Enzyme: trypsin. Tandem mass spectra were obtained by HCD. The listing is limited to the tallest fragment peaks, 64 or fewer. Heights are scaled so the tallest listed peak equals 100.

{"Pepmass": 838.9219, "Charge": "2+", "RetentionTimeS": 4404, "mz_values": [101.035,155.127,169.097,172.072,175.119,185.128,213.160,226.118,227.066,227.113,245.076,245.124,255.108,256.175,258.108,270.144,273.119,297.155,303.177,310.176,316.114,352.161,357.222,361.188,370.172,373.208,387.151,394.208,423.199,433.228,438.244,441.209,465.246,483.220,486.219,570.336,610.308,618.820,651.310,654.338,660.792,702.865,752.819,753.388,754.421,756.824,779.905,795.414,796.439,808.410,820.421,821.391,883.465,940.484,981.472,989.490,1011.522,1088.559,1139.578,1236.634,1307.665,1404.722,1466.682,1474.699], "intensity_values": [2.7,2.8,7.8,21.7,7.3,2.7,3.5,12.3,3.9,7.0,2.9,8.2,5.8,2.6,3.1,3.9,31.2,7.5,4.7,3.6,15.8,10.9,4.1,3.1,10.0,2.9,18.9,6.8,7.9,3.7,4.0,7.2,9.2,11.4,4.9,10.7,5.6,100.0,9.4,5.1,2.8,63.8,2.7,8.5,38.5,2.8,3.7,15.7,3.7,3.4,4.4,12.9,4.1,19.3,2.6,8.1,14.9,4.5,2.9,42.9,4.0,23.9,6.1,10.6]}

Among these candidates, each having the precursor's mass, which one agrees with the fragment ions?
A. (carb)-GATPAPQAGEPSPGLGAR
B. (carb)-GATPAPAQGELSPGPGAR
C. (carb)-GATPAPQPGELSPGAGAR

A ((carb)-GATPAPQAGEPSPGLGAR).

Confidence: very high
Explained peaks:
618.820,y13(2+)
702.865,y15(2+)
1236.634,y13
754.421,y8
273.119,b3
1404.722,y15
172.072,b2
940.484,y10
1011.522,y11
226.118,internal PQ
483.220,internal PQAGE
352.161,b4-H2O
570.336,y6
370.172,b4
465.246,internal PAPQA
753.388,y16(2+)
245.124,a3
423.199,b5-H2O
169.097,internal PA
297.155,internal APQ
175.119,y1
441.209,b5
394.208,internal PAPQ
255.108,b3-H2O
610.308,y13-NH3(2+)
654.338,y14(2+)
303.177,y3
883.465,y9
1307.665,y14
270.144,internal ATP
433.228,y9-H2O(2+)
779.905,y17-H2O(2+)
258.108,internal AGE
1139.578,y12
101.035,b1